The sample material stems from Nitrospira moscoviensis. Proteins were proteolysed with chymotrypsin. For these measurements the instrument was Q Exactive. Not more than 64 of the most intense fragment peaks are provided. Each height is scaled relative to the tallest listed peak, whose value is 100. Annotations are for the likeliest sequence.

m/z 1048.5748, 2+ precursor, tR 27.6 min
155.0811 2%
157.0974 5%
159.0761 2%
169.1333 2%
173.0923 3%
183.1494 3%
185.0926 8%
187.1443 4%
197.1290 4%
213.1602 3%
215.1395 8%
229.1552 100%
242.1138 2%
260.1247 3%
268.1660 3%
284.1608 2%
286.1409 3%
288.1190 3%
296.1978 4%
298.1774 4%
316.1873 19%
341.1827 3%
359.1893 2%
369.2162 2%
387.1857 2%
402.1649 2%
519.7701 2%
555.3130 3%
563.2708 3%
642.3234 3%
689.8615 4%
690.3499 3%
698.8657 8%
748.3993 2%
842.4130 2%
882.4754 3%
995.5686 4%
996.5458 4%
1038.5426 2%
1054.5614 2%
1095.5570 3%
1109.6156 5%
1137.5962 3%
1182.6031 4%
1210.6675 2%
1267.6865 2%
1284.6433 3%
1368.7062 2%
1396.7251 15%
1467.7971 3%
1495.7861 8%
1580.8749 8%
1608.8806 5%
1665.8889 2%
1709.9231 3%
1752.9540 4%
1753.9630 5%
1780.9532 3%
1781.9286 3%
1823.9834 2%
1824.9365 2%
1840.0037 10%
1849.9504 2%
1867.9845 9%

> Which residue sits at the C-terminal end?
Leucine or isoleucine, L/I.

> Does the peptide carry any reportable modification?
No, there is none to report.

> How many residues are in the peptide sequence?
Peptide length = 21 residues.

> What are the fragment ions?
229.1552 (y2); 316.1873 (y3); 1396.7251 (b14); 1840.0037 (a19); 1867.9845 (b19); 698.8657 (b14++); 1580.8749 (a16); 185.0926 (SP internal); 215.1395 (b2); 1495.7861 (b15); 1109.6156 (b11); 157.0974 (VG internal); 1608.8806 (b16); 1753.9630 (a18 isotope); 197.1290 (b2-H2O); 995.5686 (b10); 298.1774 (y3-H2O); 1752.9540 (a18); 187.1443 (a2); 689.8615 (b14-H2O++); 341.1827 (b4-H2O); 173.0923 (TA internal); 288.1190 (TGE internal); 1467.7971 (y14-NH3); 286.1409 (GEV internal); 260.1247 (TAS internal); 882.4754 (b9); 1780.9532 (b18); 690.3499 (b14-NH3++); 555.3130 (b6); 1709.9231 (b17); 213.1602 (VI internal); 1849.9504 (b19-H2O); 369.2162 (y4-H2O); 1267.6865 (b13); 1210.6675 (b12); 387.1857 (TGEV internal); 402.1649 (NTGE internal); 159.0761 (TG internal); 359.1893 (b4); 748.3993 (b15++); 155.0811 (GP internal); 242.1138 (SGP internal); 284.1608 (b3-H2O)

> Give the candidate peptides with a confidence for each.
- ITSGPVGRNLNTGEVITASPL, probability 99%

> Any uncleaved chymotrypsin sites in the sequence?
No cut occurred after L10, so the count is 1.

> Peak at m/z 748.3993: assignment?
The ion observed at m/z 748.3993 is b15++. It represents the first 15 residues (ITSGPVGRNLNTGEV), charge 2+.

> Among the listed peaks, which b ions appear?
b2, b4, b6, b9, b10, b11, b12, b13, b14, b15, b16, b17, b18 and b19.